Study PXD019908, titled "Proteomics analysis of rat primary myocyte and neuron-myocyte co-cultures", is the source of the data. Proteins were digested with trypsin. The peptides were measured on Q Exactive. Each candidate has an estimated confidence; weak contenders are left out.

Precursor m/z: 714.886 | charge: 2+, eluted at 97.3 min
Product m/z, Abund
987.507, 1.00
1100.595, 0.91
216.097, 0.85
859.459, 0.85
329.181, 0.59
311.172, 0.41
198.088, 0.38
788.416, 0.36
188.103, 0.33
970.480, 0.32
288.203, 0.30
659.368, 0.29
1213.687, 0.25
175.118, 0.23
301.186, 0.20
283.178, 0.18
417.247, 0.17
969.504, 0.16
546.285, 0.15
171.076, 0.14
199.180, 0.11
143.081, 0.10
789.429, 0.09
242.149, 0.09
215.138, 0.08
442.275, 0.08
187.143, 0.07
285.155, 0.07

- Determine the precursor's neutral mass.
  Mass (neutral) 1427.757 Da, computed as (m/z − 1.00728) × 2.

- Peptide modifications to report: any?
  Nope.

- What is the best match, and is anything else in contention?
  NTLLQAELEELR
Assignment confidence: near certain, 99%
Runners-up: -

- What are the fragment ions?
  175.118 y1, 187.143 TL-CO internal, 188.103 a2, 198.088 b2-H2O, 215.138 TL internal, 216.097 b2, 242.149 LQ internal, 288.203 y2, 301.186 a3, 311.172 b3-H2O, 329.181 b3, 417.247 y3, 546.285 y4, 659.368 y5, 788.416 y6, 859.459 y7, 969.504 y8-H2O, 970.480 y8-NH3, 987.507 y8, 1100.595 y9, 1213.687 y10